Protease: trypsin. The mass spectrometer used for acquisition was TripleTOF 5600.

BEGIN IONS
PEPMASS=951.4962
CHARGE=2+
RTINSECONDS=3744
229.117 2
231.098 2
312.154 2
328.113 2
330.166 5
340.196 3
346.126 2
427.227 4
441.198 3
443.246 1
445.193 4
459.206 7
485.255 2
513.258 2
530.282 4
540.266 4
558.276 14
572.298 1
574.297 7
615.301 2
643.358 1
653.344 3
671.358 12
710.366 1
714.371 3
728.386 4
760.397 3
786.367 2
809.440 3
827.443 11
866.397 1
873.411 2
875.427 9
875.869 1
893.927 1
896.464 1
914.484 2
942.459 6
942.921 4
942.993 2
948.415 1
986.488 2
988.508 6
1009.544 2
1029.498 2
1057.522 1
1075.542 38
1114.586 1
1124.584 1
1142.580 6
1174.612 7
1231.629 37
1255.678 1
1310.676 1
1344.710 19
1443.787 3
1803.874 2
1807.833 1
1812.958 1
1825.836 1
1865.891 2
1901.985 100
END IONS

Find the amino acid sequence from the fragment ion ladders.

The precursor has m/z 951.4962 and charge 2+, which gives a neutral mass of 1900.978 Da.

Beginning at water plus a proton (19.018), read the y ions from the C-terminus:
y 340.196: +321.178 = an unassigned stretch
y 427.227: +87.031 = S
y 574.297: +147.070 = F
y 760.397: +186.100 = perhaps S + V (order unknown)
y 875.427: +115.030 = D
y 988.508: +113.081 = L/I
y 1075.542: +87.034 = S
y 1174.612: +99.070 = V
y 1231.629: +57.017 = G
y 1344.710: +113.081 = L/I
y 1443.787: +99.077 = V
From the last y ion to the intact peptide (MH+): 458.20 = an unassigned stretch

b series read N-terminus first; origin at a proton (1.007):
b2 229.117: +228.110 = perhaps D + L/I, or E + V, or M + P (order unknown)
b3 330.166: +101.049 = T
b4 459.206: +129.040 = E
b5 558.276: +99.070 = V
b6 671.358: +113.082 = L/I
b7 728.386: +57.028 = G
b8 827.443: +99.057 = V
b9 914.484: +87.041 = S
b11 1142.580: +228.096 = perhaps D + L/I, or E + V, or M + P, or N + N (order unknown)

These singly charged ions give only part of the sequence: <228.110>TEVLGVSLD<186.100>FS<321.178>. L is written for L/I.

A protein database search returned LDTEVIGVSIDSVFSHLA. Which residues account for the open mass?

LD accounts for the 228.110 gap (calc. 228.111).
SV accounts for the 186.100 gap (calc. 186.100).
HLA accounts for the 321.178 gap (calc. 321.180).
The whole peptide comes to 1900.978 Da, against 1900.978 measured.

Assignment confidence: 99%
What each peak is:
  340.196 y3
  427.227 y4
  574.297 y5
  760.397 y7
  875.427 y8
  988.508 y9
  1075.542 y10
  1174.612 y11
  1231.629 y12
  1344.710 y13
  1443.787 y14
  229.117 b2
  330.166 b3
  459.206 b4
  558.276 b5
  671.358 b6
  728.386 b7
  827.443 b8
  914.484 b9
  1142.580 b11
  1812.958 b17
  1057.522 y10-H2O
  312.154 b3-H2O
  441.198 b4-H2O
  540.266 b5-H2O
  653.344 b6-H2O
  710.366 b7-H2O
  809.440 b8-H2O
  896.464 b9-H2O
  1009.544 b10-H2O
  1124.584 b11-H2O
  1310.676 b13-H2O
  530.282 a5
  942.993 prec-NH3^2+
  1901.985 prec
  231.098 internal TE
  328.113 internal DTE-H2O
  346.126 internal DTE
  443.246 internal TEVI
  445.193 internal DTEV